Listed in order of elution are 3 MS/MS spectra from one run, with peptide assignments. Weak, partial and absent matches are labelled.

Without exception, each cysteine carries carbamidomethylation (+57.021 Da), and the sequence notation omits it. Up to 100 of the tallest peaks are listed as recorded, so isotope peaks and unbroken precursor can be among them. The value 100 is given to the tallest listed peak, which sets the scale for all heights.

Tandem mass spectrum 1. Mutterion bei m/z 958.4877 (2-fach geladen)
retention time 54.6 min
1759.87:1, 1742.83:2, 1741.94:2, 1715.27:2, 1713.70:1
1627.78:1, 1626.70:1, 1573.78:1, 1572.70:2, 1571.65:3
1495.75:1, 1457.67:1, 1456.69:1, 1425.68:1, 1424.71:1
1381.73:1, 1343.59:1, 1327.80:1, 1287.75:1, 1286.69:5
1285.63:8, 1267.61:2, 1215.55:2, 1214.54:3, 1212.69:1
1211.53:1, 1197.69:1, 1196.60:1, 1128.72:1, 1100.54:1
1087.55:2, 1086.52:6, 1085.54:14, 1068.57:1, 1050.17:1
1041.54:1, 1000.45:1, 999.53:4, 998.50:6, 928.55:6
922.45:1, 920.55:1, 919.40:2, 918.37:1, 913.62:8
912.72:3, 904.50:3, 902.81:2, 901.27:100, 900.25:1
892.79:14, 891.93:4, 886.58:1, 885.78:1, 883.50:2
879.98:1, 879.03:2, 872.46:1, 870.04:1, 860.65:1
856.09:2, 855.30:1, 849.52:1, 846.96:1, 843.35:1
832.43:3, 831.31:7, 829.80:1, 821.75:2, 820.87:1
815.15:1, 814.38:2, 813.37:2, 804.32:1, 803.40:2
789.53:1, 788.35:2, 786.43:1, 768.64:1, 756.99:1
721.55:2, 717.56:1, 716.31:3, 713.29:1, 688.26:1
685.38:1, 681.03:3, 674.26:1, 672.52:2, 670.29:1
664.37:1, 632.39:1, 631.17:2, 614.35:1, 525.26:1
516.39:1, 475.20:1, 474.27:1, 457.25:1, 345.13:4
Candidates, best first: no reliable match
Observed mass: 1914.961 Da

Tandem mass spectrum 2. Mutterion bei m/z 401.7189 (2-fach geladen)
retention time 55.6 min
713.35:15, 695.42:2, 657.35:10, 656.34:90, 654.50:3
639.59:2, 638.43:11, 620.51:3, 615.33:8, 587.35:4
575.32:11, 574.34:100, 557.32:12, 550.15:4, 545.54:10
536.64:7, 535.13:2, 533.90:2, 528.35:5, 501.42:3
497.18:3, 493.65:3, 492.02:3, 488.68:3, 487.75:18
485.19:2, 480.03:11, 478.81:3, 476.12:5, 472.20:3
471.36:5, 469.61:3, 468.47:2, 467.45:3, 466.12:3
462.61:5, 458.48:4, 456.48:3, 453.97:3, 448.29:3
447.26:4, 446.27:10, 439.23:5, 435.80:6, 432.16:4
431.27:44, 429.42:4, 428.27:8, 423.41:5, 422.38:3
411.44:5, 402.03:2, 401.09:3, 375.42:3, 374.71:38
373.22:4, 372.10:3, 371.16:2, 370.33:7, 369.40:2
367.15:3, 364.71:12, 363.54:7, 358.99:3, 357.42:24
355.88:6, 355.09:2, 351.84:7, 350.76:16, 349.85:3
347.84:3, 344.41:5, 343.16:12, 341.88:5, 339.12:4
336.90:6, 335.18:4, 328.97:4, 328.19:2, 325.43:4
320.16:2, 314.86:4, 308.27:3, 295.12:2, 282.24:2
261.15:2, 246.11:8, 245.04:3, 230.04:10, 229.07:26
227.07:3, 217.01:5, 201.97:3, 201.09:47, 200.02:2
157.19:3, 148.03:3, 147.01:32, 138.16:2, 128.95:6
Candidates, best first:
1) DLKEAVGA [fairly confident, 90%]
Modified residues: none | Precursor error: +0.0 ppm | Observed mass: 801.423 Da | Stretches of unproven order: D1-L2, E4-A5
Assigned peaks: {"147.01": "y2", "201.09": "a2", "229.07": "b2", "246.11": "y3", "428.27": "y5-H2O", "446.27": "y5", "447.26": "y5 isotope", "557.32": "b5", "574.34": "y6", "575.32": "y6 isotope", "656.34": "b6", "657.35": "b6 isotope", "713.35": "b7"}

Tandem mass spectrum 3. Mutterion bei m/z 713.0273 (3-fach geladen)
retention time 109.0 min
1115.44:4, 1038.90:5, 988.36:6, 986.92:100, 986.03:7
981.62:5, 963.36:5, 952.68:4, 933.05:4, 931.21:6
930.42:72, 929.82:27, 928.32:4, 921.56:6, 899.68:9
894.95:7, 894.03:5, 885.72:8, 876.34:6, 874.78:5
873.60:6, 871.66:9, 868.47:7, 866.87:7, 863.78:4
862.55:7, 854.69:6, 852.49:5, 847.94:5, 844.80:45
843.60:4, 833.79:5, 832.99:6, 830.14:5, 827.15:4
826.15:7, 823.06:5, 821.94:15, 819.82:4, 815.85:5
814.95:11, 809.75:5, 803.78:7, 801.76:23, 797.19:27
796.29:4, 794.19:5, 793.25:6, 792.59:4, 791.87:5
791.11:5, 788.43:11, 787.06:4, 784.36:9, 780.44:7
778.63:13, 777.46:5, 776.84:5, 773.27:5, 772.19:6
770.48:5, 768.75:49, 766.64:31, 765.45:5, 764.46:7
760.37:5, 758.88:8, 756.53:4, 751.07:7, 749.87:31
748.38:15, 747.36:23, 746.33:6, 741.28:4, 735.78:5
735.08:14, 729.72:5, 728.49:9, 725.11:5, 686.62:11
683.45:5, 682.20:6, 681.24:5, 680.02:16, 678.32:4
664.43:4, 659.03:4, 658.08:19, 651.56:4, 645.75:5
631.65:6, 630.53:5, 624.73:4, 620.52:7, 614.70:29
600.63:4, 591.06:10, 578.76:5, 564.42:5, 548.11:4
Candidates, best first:
1) DSKEFGIVYGYMPAKTAIF [leaning, 70%]
2) other [doubtful, 30%]
Observed mass: 2136.060 Da
Assigned peaks: {"658.08": "b18³⁺", "728.49": "y13-H2O²⁺", "747.36": "y7", "748.38": "y7 isotope", "777.46": "b7", "930.42": "b17²⁺", "986.92": "b18²⁺"}

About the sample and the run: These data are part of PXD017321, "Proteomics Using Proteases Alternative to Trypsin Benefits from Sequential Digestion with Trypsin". Organism: Schizosaccharomyces pombe OY26. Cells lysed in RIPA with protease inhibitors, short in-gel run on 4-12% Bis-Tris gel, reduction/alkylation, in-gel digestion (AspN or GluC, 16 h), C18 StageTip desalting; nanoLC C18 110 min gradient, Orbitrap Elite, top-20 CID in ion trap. Recorded for this sample: strain: oy26; material: whole cell lysate; extract: in-gel digest with AspN. The peptides come from proteins digested with Asp-N. Precursors were fragmented using CID; instrument: LTQ Orbitrap Elite. Fragments were measured at unit resolution, so match them within 0.5 m/z.